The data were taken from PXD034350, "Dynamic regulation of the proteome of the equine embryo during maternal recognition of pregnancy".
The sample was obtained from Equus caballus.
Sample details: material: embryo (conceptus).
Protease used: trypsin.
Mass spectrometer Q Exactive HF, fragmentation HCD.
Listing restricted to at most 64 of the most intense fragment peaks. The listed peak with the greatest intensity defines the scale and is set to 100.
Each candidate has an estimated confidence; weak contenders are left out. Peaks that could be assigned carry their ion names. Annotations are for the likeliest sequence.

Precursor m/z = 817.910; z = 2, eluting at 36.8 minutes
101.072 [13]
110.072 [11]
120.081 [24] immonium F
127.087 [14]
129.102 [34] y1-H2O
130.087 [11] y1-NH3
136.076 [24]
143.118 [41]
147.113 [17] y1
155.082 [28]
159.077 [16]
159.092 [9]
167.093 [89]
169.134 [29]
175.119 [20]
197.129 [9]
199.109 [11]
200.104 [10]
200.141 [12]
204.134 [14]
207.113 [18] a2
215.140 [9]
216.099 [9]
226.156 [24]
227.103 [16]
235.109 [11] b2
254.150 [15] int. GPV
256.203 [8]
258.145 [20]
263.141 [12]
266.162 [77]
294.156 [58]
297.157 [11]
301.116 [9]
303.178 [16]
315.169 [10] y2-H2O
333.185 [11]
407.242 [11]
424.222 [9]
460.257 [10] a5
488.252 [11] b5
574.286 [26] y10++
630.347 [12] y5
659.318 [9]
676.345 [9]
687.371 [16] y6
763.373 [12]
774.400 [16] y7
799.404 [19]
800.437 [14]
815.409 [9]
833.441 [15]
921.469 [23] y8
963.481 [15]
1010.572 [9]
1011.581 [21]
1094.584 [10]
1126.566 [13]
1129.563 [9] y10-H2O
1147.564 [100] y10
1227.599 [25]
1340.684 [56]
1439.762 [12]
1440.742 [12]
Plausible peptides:
1) SFGPVPEFSGPTVE[Carbamidomethyl]K (prob. 75%)